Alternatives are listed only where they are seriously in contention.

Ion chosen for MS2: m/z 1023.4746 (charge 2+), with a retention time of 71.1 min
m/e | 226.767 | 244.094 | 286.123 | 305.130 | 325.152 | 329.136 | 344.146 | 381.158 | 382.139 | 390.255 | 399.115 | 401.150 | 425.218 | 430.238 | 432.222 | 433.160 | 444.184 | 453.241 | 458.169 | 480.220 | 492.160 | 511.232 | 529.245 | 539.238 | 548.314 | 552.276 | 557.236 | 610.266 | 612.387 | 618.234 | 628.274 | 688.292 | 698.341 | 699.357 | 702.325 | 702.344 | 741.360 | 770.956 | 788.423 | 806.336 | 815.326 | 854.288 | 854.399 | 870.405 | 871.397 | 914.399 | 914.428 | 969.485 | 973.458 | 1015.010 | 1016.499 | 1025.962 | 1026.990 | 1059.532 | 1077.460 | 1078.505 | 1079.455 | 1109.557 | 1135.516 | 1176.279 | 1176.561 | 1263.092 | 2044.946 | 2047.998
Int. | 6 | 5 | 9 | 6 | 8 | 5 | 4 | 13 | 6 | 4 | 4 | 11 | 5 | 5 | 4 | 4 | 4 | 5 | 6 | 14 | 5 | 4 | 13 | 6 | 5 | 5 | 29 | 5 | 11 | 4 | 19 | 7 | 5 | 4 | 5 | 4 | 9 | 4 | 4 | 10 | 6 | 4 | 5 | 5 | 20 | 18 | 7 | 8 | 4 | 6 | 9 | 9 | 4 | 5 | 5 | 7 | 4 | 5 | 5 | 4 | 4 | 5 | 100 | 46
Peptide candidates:
  N(deam)GPMGVALEVYPDFMNYK - 0.98
PTMs: deamidation on N1 | Monoisotopic mass: 2044.9274 Da | Error: +3.5 ppm | Matched intensity: 26% | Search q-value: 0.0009 | Observed mass: 2044.935 Da | Stretches of unproven order: N1-M4, P12-D13, F14-K18
Peak assignments: 286.123 -> internal-GPM | 401.150 -> b4 | 458.169 -> b5 | 529.245 -> a6 | 539.238 -> b6-H2O | 557.236 -> b6 | 610.266 -> b7-H2O | 628.274 -> b7 | 702.325 -> y5 | 741.360 -> b8 | 870.405 -> b9 | 914.399 -> y7 | 969.485 -> b10 | 1077.460 -> y8 | 1176.561 -> y9

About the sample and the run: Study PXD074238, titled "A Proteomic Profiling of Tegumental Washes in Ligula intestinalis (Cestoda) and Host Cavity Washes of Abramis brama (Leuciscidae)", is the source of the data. The sample: extract: PBS wash with protease inhibitors. Cleavage enzyme: trypsin. Measured on timsTOF Pro.